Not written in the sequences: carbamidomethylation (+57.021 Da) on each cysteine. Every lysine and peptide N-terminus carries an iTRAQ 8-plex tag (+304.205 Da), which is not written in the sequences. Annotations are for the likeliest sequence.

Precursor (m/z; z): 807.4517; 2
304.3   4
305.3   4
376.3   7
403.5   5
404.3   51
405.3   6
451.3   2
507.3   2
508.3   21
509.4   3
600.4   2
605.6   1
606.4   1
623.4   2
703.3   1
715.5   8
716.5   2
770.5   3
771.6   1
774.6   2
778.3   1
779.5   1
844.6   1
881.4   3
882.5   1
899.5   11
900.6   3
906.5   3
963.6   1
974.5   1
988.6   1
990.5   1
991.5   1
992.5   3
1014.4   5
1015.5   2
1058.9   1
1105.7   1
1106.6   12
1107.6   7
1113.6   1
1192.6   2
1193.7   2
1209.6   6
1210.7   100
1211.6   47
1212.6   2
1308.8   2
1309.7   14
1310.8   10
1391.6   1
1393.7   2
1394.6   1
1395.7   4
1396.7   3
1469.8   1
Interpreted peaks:
y1 451.3
y2 508.3
y3 623.4
y4 770.5
y5 899.5
y6 1014.4
y8 1210.7
b1 404.3
b4 715.5
b7 1106.6
y5-H2O 881.4
y8-H2O 1192.6
a1 376.3
b1 iso1 405.3
y2 iso1 509.4
b4 iso1 716.5
y4 iso1 771.6
y5 iso1 900.6
y6 iso1 1015.5
b7 iso1 1107.6
y8 iso1 1211.6
Suggested sequence: VPVDEFDGK, secure, 99%
Mass error: -2.1 ppm; Share of listed intensity explained: 77%; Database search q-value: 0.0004

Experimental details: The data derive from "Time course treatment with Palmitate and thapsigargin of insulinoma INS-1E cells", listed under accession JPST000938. The sample was prepared from Rattus rattus. Conditions of this sample: material: INS-1E insulinoma cells; strain: INS-1E. Proteins were digested with trypsin. MS instrument: LTQ Orbitrap Velos | fragmentation: CID. Fragments were measured at unit resolution, so match them within 0.5 m/z.